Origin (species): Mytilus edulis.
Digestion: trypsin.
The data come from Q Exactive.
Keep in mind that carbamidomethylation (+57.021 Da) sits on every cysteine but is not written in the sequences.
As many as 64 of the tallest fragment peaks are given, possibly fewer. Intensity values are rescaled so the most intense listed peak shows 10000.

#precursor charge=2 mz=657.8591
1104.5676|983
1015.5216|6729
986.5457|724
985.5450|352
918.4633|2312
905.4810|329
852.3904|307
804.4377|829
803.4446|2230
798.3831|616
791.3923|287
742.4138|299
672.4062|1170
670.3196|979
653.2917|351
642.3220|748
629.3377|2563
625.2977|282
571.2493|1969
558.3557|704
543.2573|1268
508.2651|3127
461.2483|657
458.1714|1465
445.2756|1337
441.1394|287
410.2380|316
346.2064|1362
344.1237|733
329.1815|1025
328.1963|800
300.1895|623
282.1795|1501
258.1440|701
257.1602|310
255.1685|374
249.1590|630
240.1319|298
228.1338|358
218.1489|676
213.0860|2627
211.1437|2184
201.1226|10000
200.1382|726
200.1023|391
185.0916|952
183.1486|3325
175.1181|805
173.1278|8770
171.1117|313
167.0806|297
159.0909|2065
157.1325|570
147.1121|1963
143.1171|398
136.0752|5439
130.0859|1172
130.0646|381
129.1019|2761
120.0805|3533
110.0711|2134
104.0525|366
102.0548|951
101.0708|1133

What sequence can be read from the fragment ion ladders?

From precursor m/z 657.8591 and charge 2+, the neutral mass comes to 1313.704 Da.

y series, reading in from the C-terminus, initial value water plus a proton (19.018):
y1 147.1121: +128.0943 = K
y2 218.1489: +71.0368 = A
y3 346.2064: +128.0575 = Q
y4 445.2756: +99.0692 = V
y5 558.3557: +113.0801 = L/I
y6 672.4062: +114.0505 = N
y7 803.4446: +131.0384 = M
y8 918.4633: +115.0187 = D
y9 1015.5216: +97.0583 = P
Intact peptide (MH+) less the final y ion: 299.19 = residues left unassigned

b ladder, read from the N-terminal end, beginning with a proton (1.007):
b2 201.1226: +200.1153 = perhaps L/I + S, or T + V (order unknown)
b3 300.1895: +99.0669 = V

Putting the steps together: <200.1153>VPDMNLVQAK. This is not a full sequence. Each L may be isoleucine.

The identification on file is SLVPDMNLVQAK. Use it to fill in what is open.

200.1153 = SL (calculated 200.116)
Its calculated mass is 1313.701 Da, and the precursor gives 1313.704.

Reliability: almost certain
Fragment ions: 201.12 -> b2, 173.13 -> a2, 1015.52 -> y9, 508.27 -> y9(2+), 129.10 -> y1-18, 213.09 -> PD internal, 918.46 -> y8, 803.44 -> y7, 571.25 -> PDMNL internal, 147.11 -> y1, 282.18 -> b3-18, 458.17 -> PDMN internal, 346.21 -> y3, 445.28 -> y4, 130.09 -> y1-17, 672.41 -> y6, 101.07 -> immonium Q, 329.18 -> y3-17, 670.32 -> PDMNLV internal, 185.09 -> PD-28 internal, 328.20 -> y6-17(2+), 344.12 -> PDM internal, 200.14 -> y2-18, 558.36 -> y5, 218.15 -> y2, 300.19 -> b3, 200.10 -> QA internal, 104.05 -> immonium M, 228.13 -> NL internal, 625.30 -> b6-18